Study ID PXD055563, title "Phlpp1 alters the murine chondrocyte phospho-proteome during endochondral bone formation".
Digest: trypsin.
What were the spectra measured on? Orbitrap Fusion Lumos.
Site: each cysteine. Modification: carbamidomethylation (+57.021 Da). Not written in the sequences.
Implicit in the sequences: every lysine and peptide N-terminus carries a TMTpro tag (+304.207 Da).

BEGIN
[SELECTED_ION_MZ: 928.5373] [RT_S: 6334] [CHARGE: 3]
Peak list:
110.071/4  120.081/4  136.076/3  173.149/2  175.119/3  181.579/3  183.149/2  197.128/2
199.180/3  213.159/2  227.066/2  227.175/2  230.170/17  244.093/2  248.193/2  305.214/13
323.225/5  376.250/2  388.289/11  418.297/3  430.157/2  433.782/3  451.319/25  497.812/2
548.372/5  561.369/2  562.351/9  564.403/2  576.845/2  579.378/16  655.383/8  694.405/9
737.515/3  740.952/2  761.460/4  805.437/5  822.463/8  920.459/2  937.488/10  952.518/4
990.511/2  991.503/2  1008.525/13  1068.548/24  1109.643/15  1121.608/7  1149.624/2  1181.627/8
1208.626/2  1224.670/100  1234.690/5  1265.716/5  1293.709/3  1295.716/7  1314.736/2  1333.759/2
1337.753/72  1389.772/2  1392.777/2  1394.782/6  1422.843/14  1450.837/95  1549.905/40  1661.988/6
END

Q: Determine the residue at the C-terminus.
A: Lysine (K).

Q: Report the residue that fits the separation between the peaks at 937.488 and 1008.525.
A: A gap of 71.037 fits alanine (A), residue mass 71.037.

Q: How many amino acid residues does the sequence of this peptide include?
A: 16 amino acid residues.

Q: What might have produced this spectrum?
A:
  KEQDDLLVLLADQDQK	0.99

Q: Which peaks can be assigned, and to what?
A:
ion	m/z
b5	1224.670
b7	1450.837
b6	1337.753
b8	1549.905
y1	451.319
y2	579.378
b4	1109.643
a7	1422.843
y6	1008.525
intact tag	305.214
y5	937.488
y2-17	562.351
y3	694.405
y4	822.463
y7	1121.608
y8	1234.690
y4-17	805.437
b1	737.515
internal LL-28	199.180
b2^2	433.782
y9	1333.759
y5-17	920.459
internal QD	244.093
b3^2	497.812
y2-18	561.369
internal LL	227.175
internal LV	213.159
y6-17	991.503
y6-18	990.511
internal ADQD	430.157

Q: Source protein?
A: General vesicular transport factor p115 (Uso1, Q9Z1Z0), residues 904 to 919.

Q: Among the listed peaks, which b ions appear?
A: b1, b2, b3, b4, b5, b6, b7 and b8.

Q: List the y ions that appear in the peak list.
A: y1, y2, y3, y4, y5, y6, y7, y8 and y9.

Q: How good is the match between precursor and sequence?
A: With a calculated m/z of 928.5372, the error comes to +0.1 ppm.